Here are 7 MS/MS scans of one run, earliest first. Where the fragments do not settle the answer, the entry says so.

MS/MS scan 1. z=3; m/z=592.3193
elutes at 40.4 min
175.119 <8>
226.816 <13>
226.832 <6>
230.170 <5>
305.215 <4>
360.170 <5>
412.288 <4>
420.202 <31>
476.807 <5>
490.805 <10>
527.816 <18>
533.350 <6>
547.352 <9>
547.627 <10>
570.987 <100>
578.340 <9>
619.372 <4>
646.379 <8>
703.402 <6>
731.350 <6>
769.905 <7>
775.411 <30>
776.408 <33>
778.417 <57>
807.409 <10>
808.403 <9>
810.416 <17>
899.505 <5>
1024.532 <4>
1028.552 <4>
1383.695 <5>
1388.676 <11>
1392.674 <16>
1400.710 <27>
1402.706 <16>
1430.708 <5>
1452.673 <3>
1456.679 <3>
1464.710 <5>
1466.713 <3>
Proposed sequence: [TMTpro]-NK[TMTpro]ELM[Oxidation]DNMR
Reliability: 0.90
Not ruled out: n/a
Modifications: a TMTpro tag on the N-terminus, a TMTpro tag on K2 and oxidation on M5
Chemical formula: C61[13C]14H129N17[15N]4O23S2
Backbone bonds with an ion: 4 of 8
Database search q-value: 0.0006
Annotation:
175.119 <8> (y1)
226.816 <13> (unassigned)
226.832 <6> (unassigned)
230.170 <5> (unassigned)
305.215 <4> (whole tag)
360.170 <5> (unassigned)
412.288 <4> (unassigned)
420.202 <31> (y3)
476.807 <5> (unassigned)
490.805 <10> (b3^2+)
527.816 <18> (unassigned)
533.350 <6> (unassigned)
547.352 <9> (b4^2+)
547.627 <10> (unassigned)
570.987 <100> (prec-CH4SO^3+)
578.340 <9> (unassigned)
619.372 <4> (unassigned)
646.379 <8> (unassigned)
703.402 <6> (unassigned)
731.350 <6> (y6-CH4SO)
769.905 <7> (unassigned)
775.411 <30> (unassigned)
776.408 <33> (unassigned)
778.417 <57> (unassigned)
807.409 <10> (unassigned)
808.403 <9> (unassigned)
810.416 <17> (unassigned)
899.505 <5> (unassigned)
1024.532 <4> (unassigned)
1028.552 <4> (unassigned)
1383.695 <5> (unassigned)
1388.676 <11> (unassigned)
1392.674 <16> (unassigned)
1400.710 <27> (unassigned)
1402.706 <16> (unassigned)
1430.708 <5> (unassigned)
1452.673 <3> (unassigned)
1456.679 <3> (unassigned)
1464.710 <5> (unassigned)
1466.713 <3> (unassigned)

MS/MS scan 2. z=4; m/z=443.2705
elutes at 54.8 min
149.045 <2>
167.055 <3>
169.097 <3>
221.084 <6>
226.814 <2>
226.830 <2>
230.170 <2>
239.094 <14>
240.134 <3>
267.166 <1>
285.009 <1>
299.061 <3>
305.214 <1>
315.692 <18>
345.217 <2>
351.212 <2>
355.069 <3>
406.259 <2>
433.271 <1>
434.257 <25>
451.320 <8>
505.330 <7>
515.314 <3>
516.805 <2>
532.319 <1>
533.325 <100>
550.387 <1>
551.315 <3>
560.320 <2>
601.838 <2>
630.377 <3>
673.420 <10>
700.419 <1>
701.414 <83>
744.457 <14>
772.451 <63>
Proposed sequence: [TMTpro]-RLDITESTVK[TMTpro]
Reliability: 0.90
Not ruled out: n/a
Modifications: a TMTpro tag on the N-terminus and a TMTpro tag on K10
Chemical formula: C65[13C]14H138N16[15N]4O24
Backbone bonds with an ion: 6 of 9
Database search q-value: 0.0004
Annotation:
149.045 <2> (unassigned)
167.055 <3> (unassigned)
169.097 <3> (unassigned)
221.084 <6> (unassigned)
226.814 <2> (unassigned)
226.830 <2> (unassigned)
230.170 <2> (unassigned)
239.094 <14> (unassigned)
240.134 <3> (unassigned)
267.166 <1> (unassigned)
285.009 <1> (unassigned)
299.061 <3> (unassigned)
305.214 <1> (whole tag)
315.692 <18> (unassigned)
345.217 <2> (b3^2+)
351.212 <2> (unassigned)
355.069 <3> (unassigned)
406.259 <2> (unassigned)
433.271 <1> (unassigned)
434.257 <25> (y5^2+)
451.320 <8> (y1)
505.330 <7> (unassigned)
515.314 <3> (unassigned)
516.805 <2> (b6^2+)
532.319 <1> (y7-H2O^2+)
533.325 <100> (unassigned)
550.387 <1> (y2)
551.315 <3> (b7-H2O^2+)
560.320 <2> (b7^2+)
601.838 <2> (b8-H2O^2+)
630.377 <3> (unassigned)
673.420 <10> (unassigned)
700.419 <1> (unassigned)
701.414 <83> (unassigned)
744.457 <14> (unassigned)
772.451 <63> (unassigned)

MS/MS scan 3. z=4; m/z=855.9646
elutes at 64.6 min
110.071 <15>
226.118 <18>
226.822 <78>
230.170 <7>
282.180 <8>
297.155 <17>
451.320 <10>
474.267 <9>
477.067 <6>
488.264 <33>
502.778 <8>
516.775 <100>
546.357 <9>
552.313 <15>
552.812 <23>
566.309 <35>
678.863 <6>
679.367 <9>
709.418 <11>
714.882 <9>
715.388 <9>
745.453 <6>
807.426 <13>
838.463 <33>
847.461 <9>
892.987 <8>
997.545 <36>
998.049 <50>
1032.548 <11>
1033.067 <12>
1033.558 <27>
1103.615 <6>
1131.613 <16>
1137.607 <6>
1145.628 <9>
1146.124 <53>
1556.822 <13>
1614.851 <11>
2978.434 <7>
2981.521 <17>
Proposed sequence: [TMTpro]-QIYEHGVPQAPLAVTGETEK[TMTpro]TGTMVR
Reliability: 0.90
Not ruled out: n/a
Modifications: a TMTpro tag on the N-terminus and a TMTpro tag on K20
Chemical formula: C138[13C]14H248N36[15N]4O46S
Backbone bonds with an ion: 9 of 25
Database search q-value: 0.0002
Annotation:
110.071 <15> (imm. H)
226.118 <18> (int(PQ))
226.822 <78> (unassigned)
230.170 <7> (unassigned)
282.180 <8> (int(APL))
297.155 <17> (int(PQA))
451.320 <10> (unassigned)
474.267 <9> (unassigned)
477.067 <6> (unassigned)
488.264 <33> (b5^2+)
502.778 <8> (unassigned)
516.775 <100> (b6^2+)
546.357 <9> (b2)
552.313 <15> (unassigned)
552.812 <23> (unassigned)
566.309 <35> (b7^2+)
678.863 <6> (b9^2+)
679.367 <9> (b9^2+ isotope)
709.418 <11> (b3)
714.882 <9> (unassigned)
715.388 <9> (unassigned)
745.453 <6> (unassigned)
807.426 <13> (y12^2+)
838.463 <33> (b4)
847.461 <9> (unassigned)
892.987 <8> (unassigned)
997.545 <36> (y16^2+)
998.049 <50> (y16^2+ isotope)
1032.548 <11> (b6)
1033.067 <12> (y17^2+)
1033.558 <27> (unassigned)
1103.615 <6> (a7)
1131.613 <16> (b7)
1137.607 <6> (unassigned)
1145.628 <9> (y19^2+)
1146.124 <53> (unassigned)
1556.822 <13> (unassigned)
1614.851 <11> (b25-H2O^2+)
2978.434 <7> (unassigned)
2981.521 <17> (unassigned)

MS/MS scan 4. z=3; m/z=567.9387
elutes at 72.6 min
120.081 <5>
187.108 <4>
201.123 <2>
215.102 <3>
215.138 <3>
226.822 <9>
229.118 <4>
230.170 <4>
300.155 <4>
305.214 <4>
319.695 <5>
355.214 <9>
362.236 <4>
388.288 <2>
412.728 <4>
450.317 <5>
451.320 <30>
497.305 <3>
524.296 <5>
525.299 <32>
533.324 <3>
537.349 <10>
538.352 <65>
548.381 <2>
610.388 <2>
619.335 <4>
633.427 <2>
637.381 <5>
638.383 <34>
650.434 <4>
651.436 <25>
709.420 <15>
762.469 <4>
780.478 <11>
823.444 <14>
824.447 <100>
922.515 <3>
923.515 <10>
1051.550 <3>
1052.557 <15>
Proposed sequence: [TMTpro]-VEFMWDDYHR
Reliability: 0.60
Not ruled out: something else 0.40
Annotation:
120.081 <5> (imm. F)
187.108 <4> (unassigned)
201.123 <2> (unassigned)
215.102 <3> (unassigned)
215.138 <3> (unassigned)
226.822 <9> (unassigned)
229.118 <4> (unassigned)
230.170 <4> (unassigned)
300.155 <4> (unassigned)
305.214 <4> (whole tag)
319.695 <5> (unassigned)
355.214 <9> (unassigned)
362.236 <4> (unassigned)
388.288 <2> (unassigned)
412.728 <4> (unassigned)
450.317 <5> (unassigned)
451.320 <30> (unassigned)
497.305 <3> (unassigned)
524.296 <5> (unassigned)
525.299 <32> (unassigned)
533.324 <3> (b2)
537.349 <10> (unassigned)
538.352 <65> (unassigned)
548.381 <2> (unassigned)
610.388 <2> (unassigned)
619.335 <4> (unassigned)
633.427 <2> (unassigned)
637.381 <5> (unassigned)
638.383 <34> (unassigned)
650.434 <4> (unassigned)
651.436 <25> (unassigned)
709.420 <15> (unassigned)
762.469 <4> (unassigned)
780.478 <11> (unassigned)
823.444 <14> (unassigned)
824.447 <100> (unassigned)
922.515 <3> (unassigned)
923.515 <10> (unassigned)
1051.550 <3> (unassigned)
1052.557 <15> (unassigned)
Likely also present: [TMTpro]-GYLADVELSK[TMTpro], charge 3, m/z 568.33; its peaks: y1 451.320, b2 525.299, y2 538.352, b3 638.383, y3 651.436, b4 709.420, y4 780.478, b5 824.447, b6 923.515, b7 1052.557

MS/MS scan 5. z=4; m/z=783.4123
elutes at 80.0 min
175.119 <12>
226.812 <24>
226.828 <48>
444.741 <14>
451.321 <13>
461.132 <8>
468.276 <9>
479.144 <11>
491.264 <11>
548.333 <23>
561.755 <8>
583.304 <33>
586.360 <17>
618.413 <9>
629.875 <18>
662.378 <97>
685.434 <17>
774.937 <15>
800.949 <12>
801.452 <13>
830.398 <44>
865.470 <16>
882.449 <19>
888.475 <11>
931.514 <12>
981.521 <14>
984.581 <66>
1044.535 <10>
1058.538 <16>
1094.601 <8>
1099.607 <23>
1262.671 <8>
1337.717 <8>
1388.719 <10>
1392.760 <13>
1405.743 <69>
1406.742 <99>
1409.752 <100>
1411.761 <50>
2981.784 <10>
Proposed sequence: [TMTpro]-RLENLLQSINDEQTQTLPSDELNR
Reliability: 0.90
Not ruled out: n/a
Modifications: a TMTpro tag on the N-terminus
Chemical formula: C125[13C]7H221N37[15N]2O48
Backbone bonds with an ion: 7 of 23
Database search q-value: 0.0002
Annotation:
175.119 <12> (y1)
226.812 <24> (unassigned)
226.828 <48> (unassigned)
444.741 <14> (unassigned)
451.321 <13> (unassigned)
461.132 <8> (unassigned)
468.276 <9> (unassigned)
479.144 <11> (unassigned)
491.264 <11> (unassigned)
548.333 <23> (unassigned)
561.755 <8> (unassigned)
583.304 <33> (unassigned)
586.360 <17> (b7^2+)
618.413 <9> (unassigned)
629.875 <18> (b8^2+)
662.378 <97> (unassigned)
685.434 <17> (b3-H2O)
774.937 <15> (unassigned)
800.949 <12> (b11^2+)
801.452 <13> (b11^2+ isotope)
830.398 <44> (y7)
865.470 <16> (b12^2+)
882.449 <19> (unassigned)
888.475 <11> (unassigned)
931.514 <12> (unassigned)
981.521 <14> (unassigned)
984.581 <66> (unassigned)
1044.535 <10> (y9)
1058.538 <16> (unassigned)
1094.601 <8> (unassigned)
1099.607 <23> (unassigned)
1262.671 <8> (unassigned)
1337.717 <8> (unassigned)
1388.719 <10> (unassigned)
1392.760 <13> (unassigned)
1405.743 <69> (unassigned)
1406.742 <99> (unassigned)
1409.752 <100> (unassigned)
1411.761 <50> (unassigned)
2981.784 <10> (unassigned)
Likely also present: [TMTpro]-YDGIEVLNLAR, charge 2, m/z 783.94; its peaks: b2 583.304, b5 882.449, b6 981.521, y9 984.581, b7 1094.601, y10 1099.607, b10 1392.760

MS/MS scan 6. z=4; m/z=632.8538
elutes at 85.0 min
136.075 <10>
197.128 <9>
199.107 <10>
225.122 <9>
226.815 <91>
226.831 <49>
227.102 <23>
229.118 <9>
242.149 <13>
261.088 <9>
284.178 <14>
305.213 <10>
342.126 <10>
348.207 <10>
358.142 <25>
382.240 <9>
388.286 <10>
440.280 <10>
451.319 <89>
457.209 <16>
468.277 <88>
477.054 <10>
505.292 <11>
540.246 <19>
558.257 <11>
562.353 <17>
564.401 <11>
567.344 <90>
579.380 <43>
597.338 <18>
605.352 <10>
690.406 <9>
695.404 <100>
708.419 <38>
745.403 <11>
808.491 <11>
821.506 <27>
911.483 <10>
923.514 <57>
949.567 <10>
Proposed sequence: [TMTpro]-YVQIDPEMVTVQLEQK[TMTpro]
Reliability: 0.99
Not ruled out: n/a
Modifications: a TMTpro tag on the N-terminus and a TMTpro tag on K16
Chemical formula: C101[13C]14H188N22[15N]4O34S
Backbone bonds with an ion: 10 of 15
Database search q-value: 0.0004
Annotation:
136.075 <10> (imm. Y)
197.128 <9> (unassigned)
199.107 <10> (int(PE-CO))
225.122 <9> (unassigned)
226.815 <91> (unassigned)
226.831 <49> (unassigned)
227.102 <23> (int(PE))
229.118 <9> (int(ID))
242.149 <13> (int(QI))
261.088 <9> (int(EM))
284.178 <14> (unassigned)
305.213 <10> (whole tag)
342.126 <10> (int(DPE))
348.207 <10> (unassigned)
358.142 <25> (int(PEM))
382.240 <9> (unassigned)
388.286 <10> (unassigned)
440.280 <10> (a1)
451.319 <89> (y1)
457.209 <16> (int(PEMV))
468.277 <88> (b1)
477.054 <10> (unassigned)
505.292 <11> (unassigned)
540.246 <19> (unassigned)
558.257 <11> (int(PEMVT))
562.353 <17> (y2-NH3)
564.401 <11> (unassigned)
567.344 <90> (b2)
579.380 <43> (y2)
597.338 <18> (unassigned)
605.352 <10> (unassigned)
690.406 <9> (y3-H2O)
695.404 <100> (b3)
708.419 <38> (y3)
745.403 <11> (unassigned)
808.491 <11> (b4)
821.506 <27> (y4)
911.483 <10> (unassigned)
923.514 <57> (b5)
949.567 <10> (y5)

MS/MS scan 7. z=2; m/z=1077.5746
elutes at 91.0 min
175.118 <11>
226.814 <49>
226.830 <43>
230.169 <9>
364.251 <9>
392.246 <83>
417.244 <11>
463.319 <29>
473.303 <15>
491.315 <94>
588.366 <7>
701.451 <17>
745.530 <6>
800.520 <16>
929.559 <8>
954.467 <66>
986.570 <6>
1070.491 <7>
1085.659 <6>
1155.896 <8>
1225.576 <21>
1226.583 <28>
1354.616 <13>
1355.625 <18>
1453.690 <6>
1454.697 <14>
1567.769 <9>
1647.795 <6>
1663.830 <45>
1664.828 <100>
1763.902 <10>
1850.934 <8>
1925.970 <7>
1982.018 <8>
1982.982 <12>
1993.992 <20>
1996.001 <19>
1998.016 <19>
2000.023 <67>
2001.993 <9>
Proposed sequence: [TMTpro]-SVPLVEGVDFFNELER
Reliability: 0.99
Not ruled out: n/a
Modifications: a TMTpro tag on the N-terminus
Chemical formula: C92[13C]7H153N21[15N]2O30
Backbone bonds with an ion: 11 of 15
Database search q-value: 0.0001
Annotation:
175.118 <11> (y1)
226.814 <49> (unassigned)
226.830 <43> (unassigned)
230.169 <9> (unassigned)
364.251 <9> (a1)
392.246 <83> (b1)
417.244 <11> (y3)
463.319 <29> (a2)
473.303 <15> (b2-H2O)
491.315 <94> (b2)
588.366 <7> (b3)
701.451 <17> (b4)
745.530 <6> (unassigned)
800.520 <16> (b5)
929.559 <8> (b6)
954.467 <66> (y7)
986.570 <6> (b7)
1070.491 <7> (unassigned)
1085.659 <6> (b8)
1155.896 <8> (unassigned)
1225.576 <21> (y10)
1226.583 <28> (y10 isotope)
1354.616 <13> (y11)
1355.625 <18> (y11 isotope)
1453.690 <6> (y12)
1454.697 <14> (unassigned)
1567.769 <9> (unassigned)
1647.795 <6> (unassigned)
1663.830 <45> (y14)
1664.828 <100> (unassigned)
1763.902 <10> (unassigned)
1850.934 <8> (unassigned)
1925.970 <7> (unassigned)
1982.018 <8> (unassigned)
1982.982 <12> (unassigned)
1993.992 <20> (unassigned)
1996.001 <19> (unassigned)
1998.016 <19> (unassigned)
2000.023 <67> (unassigned)
2001.993 <9> (unassigned)

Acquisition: The peptides result from digestion with trypsin. Analysis was carried out on Orbitrap Fusion Lumos.